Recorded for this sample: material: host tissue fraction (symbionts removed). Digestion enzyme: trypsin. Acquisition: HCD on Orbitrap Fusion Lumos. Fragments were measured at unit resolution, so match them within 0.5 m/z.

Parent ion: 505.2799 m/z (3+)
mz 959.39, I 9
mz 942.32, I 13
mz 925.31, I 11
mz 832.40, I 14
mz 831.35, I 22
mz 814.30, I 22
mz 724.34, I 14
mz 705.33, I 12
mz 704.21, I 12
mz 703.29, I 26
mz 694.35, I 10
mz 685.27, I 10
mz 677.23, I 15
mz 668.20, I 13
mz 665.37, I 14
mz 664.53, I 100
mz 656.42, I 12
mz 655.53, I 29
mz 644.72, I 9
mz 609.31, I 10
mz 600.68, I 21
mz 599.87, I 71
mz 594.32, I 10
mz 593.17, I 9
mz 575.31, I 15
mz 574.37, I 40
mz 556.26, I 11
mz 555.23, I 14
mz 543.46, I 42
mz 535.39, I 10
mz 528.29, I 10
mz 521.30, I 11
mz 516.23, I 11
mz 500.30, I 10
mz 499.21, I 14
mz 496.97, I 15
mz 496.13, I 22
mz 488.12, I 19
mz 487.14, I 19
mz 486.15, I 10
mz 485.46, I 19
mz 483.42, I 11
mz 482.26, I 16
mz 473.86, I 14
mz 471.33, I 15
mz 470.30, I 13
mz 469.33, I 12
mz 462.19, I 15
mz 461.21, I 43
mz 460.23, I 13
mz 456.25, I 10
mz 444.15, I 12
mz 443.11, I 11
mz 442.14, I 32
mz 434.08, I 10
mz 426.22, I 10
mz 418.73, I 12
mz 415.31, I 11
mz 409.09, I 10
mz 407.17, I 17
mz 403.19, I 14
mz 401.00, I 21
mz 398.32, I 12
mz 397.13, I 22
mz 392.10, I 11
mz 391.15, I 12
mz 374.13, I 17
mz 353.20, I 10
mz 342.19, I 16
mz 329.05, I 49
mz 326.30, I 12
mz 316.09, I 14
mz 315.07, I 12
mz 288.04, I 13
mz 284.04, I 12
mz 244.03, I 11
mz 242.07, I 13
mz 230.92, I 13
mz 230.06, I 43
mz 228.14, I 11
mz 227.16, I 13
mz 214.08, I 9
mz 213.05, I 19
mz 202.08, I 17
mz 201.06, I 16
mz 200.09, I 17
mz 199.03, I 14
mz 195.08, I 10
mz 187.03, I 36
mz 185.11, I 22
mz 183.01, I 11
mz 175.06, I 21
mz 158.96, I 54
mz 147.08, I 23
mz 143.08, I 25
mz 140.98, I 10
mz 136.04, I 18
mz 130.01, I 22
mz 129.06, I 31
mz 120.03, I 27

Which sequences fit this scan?
DNVILQQEISNLK (0.99)

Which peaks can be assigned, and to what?
147.08: y1, 374.13: y3, 461.21: y4, 574.37: y5, 703.29: y6, 831.35: y7, 959.39: y8, 230.06: b2, 329.05: b3, 442.14: b4, 555.23: b5, 342.19: b6^2, 129.06: y1-H2O, 242.07: y2-H2O, 444.15: y4-NH3, 443.11: b4 13C, 462.19: y4 13C, 575.31: y5 13C, 704.21: y6 13C, 832.40: y7 13C

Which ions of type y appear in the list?
y1, y3, y4, y5, y6, y7 and y8.

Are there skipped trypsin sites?
Missed cleavages: none.

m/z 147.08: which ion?
That's y1 at m/z 147.08, in other words the last residue (K), charge 1+.

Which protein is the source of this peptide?
Uncharacterized protein (A0A913XCH2), residues 1997 to 2009; the same sequence is also encoded elsewhere (other genes: 1).